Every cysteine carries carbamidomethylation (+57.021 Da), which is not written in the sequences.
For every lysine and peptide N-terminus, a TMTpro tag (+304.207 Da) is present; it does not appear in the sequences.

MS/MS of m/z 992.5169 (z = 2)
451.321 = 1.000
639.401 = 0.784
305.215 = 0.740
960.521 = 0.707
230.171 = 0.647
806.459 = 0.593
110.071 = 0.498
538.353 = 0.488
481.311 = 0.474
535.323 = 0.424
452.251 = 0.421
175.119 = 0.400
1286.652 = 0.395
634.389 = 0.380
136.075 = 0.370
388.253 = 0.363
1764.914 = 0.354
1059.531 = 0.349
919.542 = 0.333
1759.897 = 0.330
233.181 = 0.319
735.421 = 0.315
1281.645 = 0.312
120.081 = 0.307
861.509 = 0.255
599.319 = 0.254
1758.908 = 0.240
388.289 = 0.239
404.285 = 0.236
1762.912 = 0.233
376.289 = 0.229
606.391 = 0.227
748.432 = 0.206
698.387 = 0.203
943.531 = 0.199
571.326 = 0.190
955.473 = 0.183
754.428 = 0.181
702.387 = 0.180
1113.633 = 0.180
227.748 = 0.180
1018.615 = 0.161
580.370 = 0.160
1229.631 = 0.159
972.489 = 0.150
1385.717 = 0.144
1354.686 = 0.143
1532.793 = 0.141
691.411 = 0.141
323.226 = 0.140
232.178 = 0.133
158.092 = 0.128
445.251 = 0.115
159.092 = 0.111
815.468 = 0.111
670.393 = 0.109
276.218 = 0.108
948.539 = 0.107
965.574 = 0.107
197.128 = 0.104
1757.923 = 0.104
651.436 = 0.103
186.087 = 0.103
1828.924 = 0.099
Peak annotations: 120.081 is immonium F, 159.092 is immonium W, 305.215 is intact tag, 451.321 is y1, 452.251 is b1, 535.323 is b2-CH4SO, 538.353 is y2, 571.326 is a2, 599.319 is b2, 634.389 is b3-CH4SO, 639.401 is y3, 670.393 is a3, 691.411 is b4-CH4SO, 698.387 is b3, 748.432 is b5-CH4SO, 754.428 is y4, 955.473 is y5-NH3, 960.521 is precursor-CH4SO(2+), 972.489 is y5, 1059.531 is y6, 1229.631 is y8, 1281.645 is b9-CH4SO, 1286.652 is y9, 1385.717 is y10, 1532.793 is y11
Putative peptide: M[Oxidation]FVGGLSW[Dioxidation]DTSK (very likely)
Mods: oxidation on M1 and dioxidation on W8
Calculated monoisotopic mass: 1983.0269 Da
Precursor error: -3.8 ppm
Share of listed intensity explained: 48%
Backbone bonds with an ion: 10 of 11
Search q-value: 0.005
Residues the ladder does not order: G5-L6

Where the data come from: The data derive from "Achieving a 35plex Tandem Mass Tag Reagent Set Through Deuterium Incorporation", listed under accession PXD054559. The origin of the sample is Homo sapiens. Sample details: material: cells. The enzyme used for digestion was trypsin. Fragmentation | HCD.